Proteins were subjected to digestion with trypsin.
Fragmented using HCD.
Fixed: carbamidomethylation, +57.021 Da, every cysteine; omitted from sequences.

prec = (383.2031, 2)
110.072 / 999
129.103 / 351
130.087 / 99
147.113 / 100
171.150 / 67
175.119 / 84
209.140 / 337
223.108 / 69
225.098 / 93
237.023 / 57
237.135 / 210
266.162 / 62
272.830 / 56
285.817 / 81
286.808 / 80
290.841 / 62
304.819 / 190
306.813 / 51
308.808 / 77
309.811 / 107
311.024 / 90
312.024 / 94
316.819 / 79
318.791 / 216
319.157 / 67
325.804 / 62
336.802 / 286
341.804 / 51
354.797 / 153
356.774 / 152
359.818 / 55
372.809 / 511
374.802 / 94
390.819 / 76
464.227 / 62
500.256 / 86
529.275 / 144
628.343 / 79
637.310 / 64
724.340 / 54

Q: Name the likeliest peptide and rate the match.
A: HVASSHK
How sure: 0.95

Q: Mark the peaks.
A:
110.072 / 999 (H immonium)
129.103 / 351 (y1-H2O)
130.087 / 99 (y1-NH3)
147.113 / 100 (y1)
171.150 / 67 (n/a)
175.119 / 84 (n/a)
209.140 / 337 (a2)
223.108 / 69 (n/a)
225.098 / 93 (n/a)
237.023 / 57 (n/a)
237.135 / 210 (b2)
266.162 / 62 (y2-H2O)
272.830 / 56 (n/a)
285.817 / 81 (n/a)
286.808 / 80 (n/a)
290.841 / 62 (n/a)
304.819 / 190 (n/a)
306.813 / 51 (n/a)
308.808 / 77 (n/a)
309.811 / 107 (n/a)
311.024 / 90 (n/a)
312.024 / 94 (n/a)
316.819 / 79 (n/a)
318.791 / 216 (n/a)
319.157 / 67 (n/a)
325.804 / 62 (n/a)
336.802 / 286 (n/a)
341.804 / 51 (n/a)
354.797 / 153 (n/a)
356.774 / 152 (n/a)
359.818 / 55 (n/a)
372.809 / 511 (n/a)
374.802 / 94 (n/a)
390.819 / 76 (n/a)
464.227 / 62 (b5-H2O)
500.256 / 86 (n/a)
529.275 / 144 (y5)
628.343 / 79 (y6)
637.310 / 64 (n/a)
724.340 / 54 (n/a)

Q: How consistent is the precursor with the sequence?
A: The calculated m/z equals 383.2037; accordingly, the error equals -1.7 ppm.